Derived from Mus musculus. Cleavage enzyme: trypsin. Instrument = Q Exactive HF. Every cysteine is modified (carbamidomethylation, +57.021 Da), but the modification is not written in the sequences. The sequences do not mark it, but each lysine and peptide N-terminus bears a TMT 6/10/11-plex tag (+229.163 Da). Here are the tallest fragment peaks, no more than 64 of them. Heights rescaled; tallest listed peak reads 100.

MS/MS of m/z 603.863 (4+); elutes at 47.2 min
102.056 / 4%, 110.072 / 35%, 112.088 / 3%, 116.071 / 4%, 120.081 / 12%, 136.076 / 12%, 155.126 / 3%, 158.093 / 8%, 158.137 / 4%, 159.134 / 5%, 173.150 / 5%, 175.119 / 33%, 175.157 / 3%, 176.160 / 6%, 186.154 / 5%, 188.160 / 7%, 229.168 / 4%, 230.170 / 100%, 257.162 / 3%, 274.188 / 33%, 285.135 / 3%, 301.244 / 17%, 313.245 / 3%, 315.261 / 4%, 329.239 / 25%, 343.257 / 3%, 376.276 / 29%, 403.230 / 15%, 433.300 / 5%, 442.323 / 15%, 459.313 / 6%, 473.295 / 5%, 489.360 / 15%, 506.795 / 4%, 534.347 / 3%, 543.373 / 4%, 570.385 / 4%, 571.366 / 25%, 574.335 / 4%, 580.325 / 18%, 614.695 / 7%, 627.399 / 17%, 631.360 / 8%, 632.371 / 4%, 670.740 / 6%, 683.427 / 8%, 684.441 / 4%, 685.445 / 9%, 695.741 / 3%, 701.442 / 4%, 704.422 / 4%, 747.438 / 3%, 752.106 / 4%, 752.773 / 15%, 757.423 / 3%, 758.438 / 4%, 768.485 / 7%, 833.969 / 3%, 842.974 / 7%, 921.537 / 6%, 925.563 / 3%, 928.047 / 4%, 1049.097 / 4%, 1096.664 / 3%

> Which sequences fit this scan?
VIEPLKDFHKDEVR
Probability correct: 99%
Alternative assignments: none in contention

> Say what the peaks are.
102.056 = imm. E; 110.072 = imm. H; 112.088 = imm. R-17; 120.081 = imm. F; 158.093 = y1-17; 175.119 = y1; 230.170 = whole tag; 257.162 = y2-17; 274.188 = y2; 285.135 = internal-FH; 301.244 = a1; 329.239 = b1; 403.230 = y3; 442.323 = b2; 473.295 = internal-KD; 506.795 = y6^2+; 543.373 = a3; 571.366 = b3; 580.325 = y7^2+; 614.695 = y11^3+; 627.399 = b7^2+; 670.740 = b11^3+; 683.427 = internal-PLKD; 757.423 = internal-KDFH; 921.537 = y11^2+

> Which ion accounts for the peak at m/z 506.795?
The peak at m/z 506.795 is the ion y6^2+, which here means the last 6 residues (HKDEVR), charge 2+.